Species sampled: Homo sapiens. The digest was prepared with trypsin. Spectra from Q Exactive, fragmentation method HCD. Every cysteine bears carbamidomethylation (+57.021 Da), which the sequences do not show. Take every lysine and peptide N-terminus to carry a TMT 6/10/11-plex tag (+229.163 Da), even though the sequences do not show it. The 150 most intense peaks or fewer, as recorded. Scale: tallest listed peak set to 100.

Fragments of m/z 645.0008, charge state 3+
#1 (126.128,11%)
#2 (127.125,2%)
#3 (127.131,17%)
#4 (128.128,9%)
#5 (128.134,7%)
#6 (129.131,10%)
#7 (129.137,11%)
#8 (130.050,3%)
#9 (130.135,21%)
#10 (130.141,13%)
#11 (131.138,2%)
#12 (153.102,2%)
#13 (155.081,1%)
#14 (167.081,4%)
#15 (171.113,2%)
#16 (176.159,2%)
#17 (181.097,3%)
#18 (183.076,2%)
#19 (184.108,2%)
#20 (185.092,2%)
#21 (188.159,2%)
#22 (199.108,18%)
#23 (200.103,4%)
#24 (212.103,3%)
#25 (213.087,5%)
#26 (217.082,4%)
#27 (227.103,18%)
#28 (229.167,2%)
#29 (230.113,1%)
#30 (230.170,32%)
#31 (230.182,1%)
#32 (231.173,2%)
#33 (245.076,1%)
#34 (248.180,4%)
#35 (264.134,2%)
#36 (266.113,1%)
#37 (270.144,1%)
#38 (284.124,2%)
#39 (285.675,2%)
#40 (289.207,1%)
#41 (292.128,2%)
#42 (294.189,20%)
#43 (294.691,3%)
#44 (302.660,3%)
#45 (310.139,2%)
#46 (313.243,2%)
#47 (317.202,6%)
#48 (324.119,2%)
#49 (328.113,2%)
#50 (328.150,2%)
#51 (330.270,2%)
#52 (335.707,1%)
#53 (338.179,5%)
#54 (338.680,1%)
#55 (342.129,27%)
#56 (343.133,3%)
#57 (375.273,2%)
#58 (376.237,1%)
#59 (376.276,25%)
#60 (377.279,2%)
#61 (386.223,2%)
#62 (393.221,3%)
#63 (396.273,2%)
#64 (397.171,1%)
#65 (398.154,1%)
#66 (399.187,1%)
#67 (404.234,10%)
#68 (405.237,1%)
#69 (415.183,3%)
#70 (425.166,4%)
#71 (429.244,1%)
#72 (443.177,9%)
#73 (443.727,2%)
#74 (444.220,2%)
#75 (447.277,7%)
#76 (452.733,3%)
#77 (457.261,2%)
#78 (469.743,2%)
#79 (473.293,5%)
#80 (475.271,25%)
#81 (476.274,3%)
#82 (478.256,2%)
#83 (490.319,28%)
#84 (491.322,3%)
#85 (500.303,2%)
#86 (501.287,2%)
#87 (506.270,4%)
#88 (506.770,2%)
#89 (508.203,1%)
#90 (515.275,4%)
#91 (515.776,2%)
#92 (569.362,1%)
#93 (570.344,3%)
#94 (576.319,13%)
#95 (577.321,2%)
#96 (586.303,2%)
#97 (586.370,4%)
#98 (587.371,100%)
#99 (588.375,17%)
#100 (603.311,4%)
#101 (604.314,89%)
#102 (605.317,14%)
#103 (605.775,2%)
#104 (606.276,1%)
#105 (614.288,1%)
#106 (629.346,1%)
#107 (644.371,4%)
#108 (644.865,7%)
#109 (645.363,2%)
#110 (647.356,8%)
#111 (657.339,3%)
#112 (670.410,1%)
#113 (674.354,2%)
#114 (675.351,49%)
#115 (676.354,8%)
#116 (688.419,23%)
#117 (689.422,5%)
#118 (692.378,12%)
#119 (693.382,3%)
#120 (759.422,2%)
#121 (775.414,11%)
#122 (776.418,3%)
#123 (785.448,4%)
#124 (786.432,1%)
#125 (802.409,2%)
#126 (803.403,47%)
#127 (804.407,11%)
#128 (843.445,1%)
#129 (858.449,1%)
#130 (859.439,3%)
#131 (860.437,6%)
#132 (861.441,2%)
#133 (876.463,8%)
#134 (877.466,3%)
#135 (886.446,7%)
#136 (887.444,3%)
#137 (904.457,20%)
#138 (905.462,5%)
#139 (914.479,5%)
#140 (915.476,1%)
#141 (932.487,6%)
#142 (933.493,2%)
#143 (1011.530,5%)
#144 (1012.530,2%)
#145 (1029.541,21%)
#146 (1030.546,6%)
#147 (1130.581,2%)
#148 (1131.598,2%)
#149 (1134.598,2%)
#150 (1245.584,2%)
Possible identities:
#1 SSAEAQTPEDTPNK (very strong)
PTMs: only the fixed ones; From protein: Trans-Golgi network integral membrane protein 2 (TGOLN2, O43493)
Fragment matches: 376.28 y(1) | 490.32 y(2) | 587.37 y(3) | 294.19 y(3)²⁺ | 688.42 y(4) | 932.49 y(6) | 1029.54 y(7) | 515.28 y(7)²⁺ | 1130.58 y(8) | 317.20 b(1) | 404.23 b(2) | 475.27 b(3) | 604.31 b(4) | 675.35 b(5) | 803.40 b(6) | 904.46 b(7) | 1245.58 b(10) | 473.29 y(2)-NH3 | 569.36 y(3)-H2O | 570.34 y(3)-NH3 | 285.68 y(3)-NH3²⁺ | 670.41 y(4)-H2O | 335.71 y(4)-H2O²⁺ | 393.22 y(5)-H2O²⁺ | 914.48 y(6)-H2O | 1011.53 y(7)-H2O | 506.27 y(7)-H2O²⁺ | 386.22 b(2)-H2O | 457.26 b(3)-H2O | 586.30 b(4)-H2O | 657.34 b(5)-H2O | 886.45 b(7)-H2O | 289.21 a(1) | 376.24 a(2) | 447.28 a(3) | 576.32 a(4) | 647.36 a(5) | 775.41 a(6) | 876.46 a(7) | 171.11 internal-TP-CO | 181.10 internal-TP-H2O | 184.11 internal-PN-CO | 199.11 internal-TP | 200.10 internal-AQ | 212.10 internal-PN | 217.08 internal-DT | 227.10 internal-PE | 230.11 internal-QT | 245.08 internal-ED | 310.14 internal-TPE-H2O | 324.12 internal-PED-H2O | 328.15 internal-TPE | 342.13 internal-PED | 443.18 internal-TPED | 230.17 cleaved tag | 126.13 tag reporter | 127.13 tag reporter | 127.13 tag reporter | 128.13 tag reporter | 128.13 tag reporter | 129.13 tag reporter | 129.14 tag reporter | 130.14 tag reporter | 130.14 tag reporter | 131.14 tag reporter | 231.17 cleaved tag+i | 294.69 y(3)²⁺+i | 343.13 internal-PED+i | 377.28 y(1)+i | 405.24 b(2)+i | 476.27 b(3)+i | 491.32 y(2)+i | 506.77 y(7)-H2O²⁺+i | 515.78 y(7)²⁺+i | 577.32 a(4)+i | 588.38 y(3)+i | 605.32 b(4)+i | 676.35 b(5)+i | 689.42 y(4)+i | 776.42 a(6)+i | 804.41 b(6)+i | 877.47 a(7)+i | 887.44 b(7)-H2O+i | 905.46 b(7)+i | 915.48 y(6)-H2O+i | 933.49 y(6)+i | 1012.53 y(7)-H2O+i | 1030.55 y(7)+i